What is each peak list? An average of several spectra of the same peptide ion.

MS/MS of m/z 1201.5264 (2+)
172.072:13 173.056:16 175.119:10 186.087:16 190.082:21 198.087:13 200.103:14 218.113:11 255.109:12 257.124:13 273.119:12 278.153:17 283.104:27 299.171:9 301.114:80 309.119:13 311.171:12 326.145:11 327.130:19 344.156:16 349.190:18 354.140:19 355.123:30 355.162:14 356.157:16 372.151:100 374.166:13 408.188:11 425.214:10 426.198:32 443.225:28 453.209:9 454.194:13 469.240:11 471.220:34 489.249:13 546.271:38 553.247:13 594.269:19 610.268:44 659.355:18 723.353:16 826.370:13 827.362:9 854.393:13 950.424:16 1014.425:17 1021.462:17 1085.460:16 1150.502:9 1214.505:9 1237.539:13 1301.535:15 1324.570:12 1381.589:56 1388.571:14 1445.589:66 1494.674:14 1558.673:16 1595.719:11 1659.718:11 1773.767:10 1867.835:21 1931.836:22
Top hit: N(deam)GQAVGTNTIGSSEAC(cam)MLGGM(ox)AMK [98%]
Calculated mass: 2401.0382 Da; Matched intensity: 81%; Backbone bonds with an ion: 19 of 23; Residues whose order the peaks leave open: N1-G2, G6-T7, G20-M21, M23-K24
Assigned peaks:
372.151  b4
301.114  b3
1445.589  y14
1381.589  y14-64
610.268  y6
546.271  y6-64
471.220  b5
355.123  b4-17
443.225  a5
283.104  b3-18
1931.836  y19
1867.835  y19-64
354.140  b4-18
659.355  y7-64
349.190  y3
1021.462  y10-64
1014.425  y9
278.153  y2
950.424  y9-64
186.087  int. GQ
1558.673  y15
723.353  y7
1085.460  y10
344.156  a4
173.056  b2
1301.535  y12
1494.674  y15-64
200.103  int. QA
1388.571  y13
489.249  y5-64
1237.539  y12-64
854.393  y8
454.194  b5-17
553.247  y5
257.124  int. GQA
374.166  int. GTNT
826.370  b9-18
1324.570  y13-64
273.119  a3
1595.719  y16-64
1659.718  y16
1773.767  y17
453.209  b5-18
1150.502  y11-64
827.362  b9-18 M+1
1214.505  y11
299.171  int. QAV

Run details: The sample analysed here came from Escherichia coli. The method of fragmentation was HCD.